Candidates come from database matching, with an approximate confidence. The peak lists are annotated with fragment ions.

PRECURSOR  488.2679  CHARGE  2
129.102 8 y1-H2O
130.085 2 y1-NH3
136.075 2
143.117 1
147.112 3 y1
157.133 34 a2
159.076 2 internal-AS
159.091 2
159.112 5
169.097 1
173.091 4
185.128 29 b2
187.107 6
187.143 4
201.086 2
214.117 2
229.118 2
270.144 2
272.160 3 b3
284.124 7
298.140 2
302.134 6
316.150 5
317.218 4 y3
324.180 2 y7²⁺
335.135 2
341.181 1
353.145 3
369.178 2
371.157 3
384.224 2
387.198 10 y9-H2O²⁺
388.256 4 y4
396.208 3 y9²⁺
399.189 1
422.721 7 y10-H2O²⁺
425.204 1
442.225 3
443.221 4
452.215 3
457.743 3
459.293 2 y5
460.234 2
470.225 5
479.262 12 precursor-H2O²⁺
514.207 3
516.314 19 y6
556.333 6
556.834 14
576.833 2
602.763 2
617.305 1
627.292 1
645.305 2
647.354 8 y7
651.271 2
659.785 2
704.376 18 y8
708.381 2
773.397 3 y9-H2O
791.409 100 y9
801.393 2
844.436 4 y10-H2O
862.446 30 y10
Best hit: LASGMGAAGIK
Est. probability: 0.99
Close rivals: none in contention
Elemental formula: C41H74N12O13S | Calculated monoisotopic mass: 974.5219 Da | Matched intensity: 71% | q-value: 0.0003 | Residues the ladder does not order: G9-I10

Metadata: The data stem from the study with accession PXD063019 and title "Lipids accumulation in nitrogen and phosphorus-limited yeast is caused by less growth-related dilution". Species in the dataset: Yarrowia lipolytica and Rhodotorula toruloides. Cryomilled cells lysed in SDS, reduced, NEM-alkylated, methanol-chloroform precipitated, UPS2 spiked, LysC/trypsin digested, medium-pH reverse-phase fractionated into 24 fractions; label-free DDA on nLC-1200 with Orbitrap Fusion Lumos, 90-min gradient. Sample conditions: strain: IFO0880; material: cells; method: label-free data-dependent acquisition, Orbitrap Fusion Lumos. Digestion: trypsin. MS/MS fragmentation: HCD.